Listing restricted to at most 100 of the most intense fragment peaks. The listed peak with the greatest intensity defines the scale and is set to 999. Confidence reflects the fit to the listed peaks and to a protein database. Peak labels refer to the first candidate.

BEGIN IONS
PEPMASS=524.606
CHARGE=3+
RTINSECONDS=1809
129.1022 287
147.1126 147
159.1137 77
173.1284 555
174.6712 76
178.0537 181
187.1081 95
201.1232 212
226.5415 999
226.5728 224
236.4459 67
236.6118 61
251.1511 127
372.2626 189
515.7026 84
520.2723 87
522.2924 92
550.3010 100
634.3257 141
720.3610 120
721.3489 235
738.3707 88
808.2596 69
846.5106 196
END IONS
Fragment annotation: y1 +K (147.11); y5 (520.27); y6 +N (634.33); y7 +S (721.35); b2 +HL (251.15); b5 +IDA (550.30); b7 +TS (738.37); y1-18 (129.10); y2-17 (201.12); b7-18 (720.36)
Candidates, best first:
#1 HLIDATSLSNTNSAK (0.99)
Modifications: none
Chemical formula: C65H110N20O25
Monoisotopic mass: 1570.7951 Da
Explained intensity: 34%
Bonds covered: 7 of 14
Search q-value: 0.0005
Source protein: SCD domain-containing protein (FOMPIDRAFT_1116844, S8EG01)

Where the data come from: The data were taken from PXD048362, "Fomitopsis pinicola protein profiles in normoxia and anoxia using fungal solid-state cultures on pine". The biological material was derived from Fomitopsis pinicola. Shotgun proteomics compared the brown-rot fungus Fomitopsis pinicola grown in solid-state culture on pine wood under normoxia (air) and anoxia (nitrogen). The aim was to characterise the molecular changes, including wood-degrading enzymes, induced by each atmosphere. Proteolysis: trypsin. For these measurements the instrument was Orbitrap Exploris 480.